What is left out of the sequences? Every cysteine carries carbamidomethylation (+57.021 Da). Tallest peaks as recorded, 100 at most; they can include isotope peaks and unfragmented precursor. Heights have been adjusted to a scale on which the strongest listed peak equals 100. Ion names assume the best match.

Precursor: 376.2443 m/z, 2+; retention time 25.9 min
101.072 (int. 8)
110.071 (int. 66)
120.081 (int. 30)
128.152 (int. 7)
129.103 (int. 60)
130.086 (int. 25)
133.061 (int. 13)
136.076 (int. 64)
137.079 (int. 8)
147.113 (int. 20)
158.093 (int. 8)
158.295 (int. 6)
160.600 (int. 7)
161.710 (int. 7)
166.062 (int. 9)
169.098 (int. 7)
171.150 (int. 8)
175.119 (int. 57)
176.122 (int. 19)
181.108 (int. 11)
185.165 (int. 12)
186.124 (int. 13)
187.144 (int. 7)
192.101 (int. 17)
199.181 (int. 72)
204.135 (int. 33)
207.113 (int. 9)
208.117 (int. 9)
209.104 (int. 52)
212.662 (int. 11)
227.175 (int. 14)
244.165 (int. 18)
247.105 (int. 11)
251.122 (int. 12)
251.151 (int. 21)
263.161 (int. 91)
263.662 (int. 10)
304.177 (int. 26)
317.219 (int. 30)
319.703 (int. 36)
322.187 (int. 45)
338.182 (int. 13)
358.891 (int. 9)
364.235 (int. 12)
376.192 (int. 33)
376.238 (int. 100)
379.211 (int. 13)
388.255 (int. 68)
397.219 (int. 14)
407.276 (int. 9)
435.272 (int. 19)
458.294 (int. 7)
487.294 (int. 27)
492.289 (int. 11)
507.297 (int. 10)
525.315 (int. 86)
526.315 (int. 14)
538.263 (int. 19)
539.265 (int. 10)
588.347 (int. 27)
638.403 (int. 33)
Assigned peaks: 147.113 = y1+, 204.135 = y2+, 317.219 = y3+, 388.255 = y4+, 525.315 = y5+, 263.161 = y5++, 638.403 = y6+, 319.703 = y6++, 227.175 = b2+, 364.235 = b3+, 435.272 = b4+, 129.103 = y1-H2O+, 130.086 = y1-NH3+, 186.124 = y2-H2O+, 199.181 = a2+, 407.276 = a4+, 181.108 = int(HA-CO), 209.104 = int(HA), 251.151 = int(LH), 322.187 = int(LHA), 379.211 = int(HALG), 110.071 = H immonium, 263.662 = y5++ isotope, 526.315 = y5+ isotope
Suggested sequence: ILHALGK
Match confidence: almost certain
PTMs: none | Elemental formula: C35H62N10O8 | Mass error: -1.5 ppm | Cleavages seen: 6 of 6 | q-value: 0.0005 | Order taken from the database: none

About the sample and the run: The study's record names Mus musculus and Rattus norvegicus. The sample: genotype: T178B knockdown (shRNA); treatment: affinity purification with anti-PTPRS; method: Q Exactive HF-X, HCD top25. Proteins were proteolysed with trypsin.